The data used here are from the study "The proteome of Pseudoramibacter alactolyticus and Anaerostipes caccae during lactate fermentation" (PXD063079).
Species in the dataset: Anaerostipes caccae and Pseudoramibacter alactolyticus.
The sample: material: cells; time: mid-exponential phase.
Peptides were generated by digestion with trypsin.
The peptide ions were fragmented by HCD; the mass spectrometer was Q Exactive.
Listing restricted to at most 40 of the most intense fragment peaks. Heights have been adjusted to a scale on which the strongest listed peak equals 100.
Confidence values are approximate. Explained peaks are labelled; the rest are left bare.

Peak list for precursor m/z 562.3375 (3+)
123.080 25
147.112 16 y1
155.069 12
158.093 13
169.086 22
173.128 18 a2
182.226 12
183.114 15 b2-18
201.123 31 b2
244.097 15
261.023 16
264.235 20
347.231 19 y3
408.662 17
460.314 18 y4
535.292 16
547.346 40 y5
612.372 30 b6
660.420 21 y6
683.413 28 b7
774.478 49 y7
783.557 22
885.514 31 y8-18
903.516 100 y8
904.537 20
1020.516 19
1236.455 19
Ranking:
- VTALLNAVENLSLTVK (90%)
Elemental formula: C75H133N19O24
Theoretical neutral mass: 1683.9771 Da
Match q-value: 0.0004
Protein: CRISPR-associated regulatory protein, DevR family (cst2, B0MFZ8)
Precursor neutral mass: 1683.991 Da
Order not shown by the fragments: V1-T2, A3-N6, T14-V15